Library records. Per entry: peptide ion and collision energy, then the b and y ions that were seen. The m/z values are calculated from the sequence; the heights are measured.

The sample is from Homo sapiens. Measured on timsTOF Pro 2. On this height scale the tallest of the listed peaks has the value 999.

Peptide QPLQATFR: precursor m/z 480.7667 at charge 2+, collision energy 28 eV
322.187/860 <y2>
339.203/890 <b3>
423.235/802 <y3>
494.272/875 <y4>
538.298/671 <b5>
622.331/999 <y5>
735.415/642 <y6>
832.468/926 <y7>

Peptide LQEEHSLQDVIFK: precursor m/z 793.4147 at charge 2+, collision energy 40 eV
242.150/236 <b2>
294.181/542 <y2>
371.193/259 <b3>
407.265/467 <y3>
506.334/561 <y4>
621.361/754 <y5>
637.294/424 <b5>
724.326/763 <b6>
749.419/504 <y6>
837.410/547 <b7>
862.503/547 <y7>
949.535/400 <y8>
1080.496/410 <b9>
1086.594/330 <y9>
1179.564/999 <b10>
1292.648/627 <b11>
1344.679/245 <y11>

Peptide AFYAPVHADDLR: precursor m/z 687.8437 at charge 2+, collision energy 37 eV
219.113/243 <b2>
288.203/649 <y2>
382.176/659 <b3>
453.213/751 <b4>
550.266/309 <b5>
589.294/461 <y5>
726.353/335 <y6>
786.393/304 <b7>
825.421/690 <y7>
922.474/999 <y8>
993.511/512 <y9>
1087.484/233 <b10>

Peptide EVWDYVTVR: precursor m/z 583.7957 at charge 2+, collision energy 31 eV
375.235/856 <y3>
474.303/530 <y4>
637.367/666 <y5>
752.394/911 <y6>
938.473/999 <y7>

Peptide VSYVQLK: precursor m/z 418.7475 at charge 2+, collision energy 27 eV
260.197/725 <y2>
350.171/390 <b3>
388.255/951 <y3>
487.324/465 <y4>
650.387/527 <y5>
737.419/999 <y6>

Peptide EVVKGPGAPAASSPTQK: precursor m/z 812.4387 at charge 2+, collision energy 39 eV
456.282/729 <b4>
473.272/533 <y4>
738.414/999 <b8>
886.463/811 <y9>
1111.574/278 <y12>

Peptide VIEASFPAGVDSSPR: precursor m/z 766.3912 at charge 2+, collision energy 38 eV
342.202/810 <b3>
788.390/999 <y8>
885.442/704 <y9>
1032.511/778 <y10>
1119.543/831 <y11>
1190.580/410 <y12>

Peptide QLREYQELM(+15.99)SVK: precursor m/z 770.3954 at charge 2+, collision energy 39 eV
690.357/999 <b5>
722.375/824 <y6>
818.416/592 <b6>
947.458/757 <b7>
1060.542/534 <b8>
1142.540/824 <y9>
1207.578/87 <b9>
1393.678/233 <b11>

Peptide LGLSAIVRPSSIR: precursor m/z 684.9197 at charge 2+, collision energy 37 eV
288.203/945 <y2>
442.266/963 <b5>
559.320/999 <y5>
715.421/856 <y6>
810.520/562 <b8>
1081.636/776 <b11>
1194.720/294 <b12>